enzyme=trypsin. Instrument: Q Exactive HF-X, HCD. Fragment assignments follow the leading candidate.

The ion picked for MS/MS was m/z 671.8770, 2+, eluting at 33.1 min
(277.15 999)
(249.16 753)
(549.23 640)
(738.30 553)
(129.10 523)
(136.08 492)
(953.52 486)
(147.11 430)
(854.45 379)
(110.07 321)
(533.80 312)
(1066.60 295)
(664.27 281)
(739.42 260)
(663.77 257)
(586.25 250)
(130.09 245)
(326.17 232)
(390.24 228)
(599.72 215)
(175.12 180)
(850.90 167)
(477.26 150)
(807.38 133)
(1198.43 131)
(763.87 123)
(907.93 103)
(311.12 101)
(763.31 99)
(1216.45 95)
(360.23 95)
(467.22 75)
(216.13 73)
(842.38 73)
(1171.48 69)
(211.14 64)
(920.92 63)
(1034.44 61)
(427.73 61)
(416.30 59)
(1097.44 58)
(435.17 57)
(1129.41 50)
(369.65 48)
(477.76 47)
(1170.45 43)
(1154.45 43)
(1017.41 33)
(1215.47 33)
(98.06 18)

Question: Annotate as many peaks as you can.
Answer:
147.11  y1
416.30  y3
739.42  y6
854.45  y7
427.73  y7²⁺
953.52  y8
477.26  y8²⁺
1066.60  y9
533.80  y9²⁺
277.15  b2
390.24  b3
129.10  y1-H2O
130.09  y1-NH3
249.16  a2
110.07  immonium H
136.08  immonium Y

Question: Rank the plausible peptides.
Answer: YLIVDEGHRIK (confidence 99%)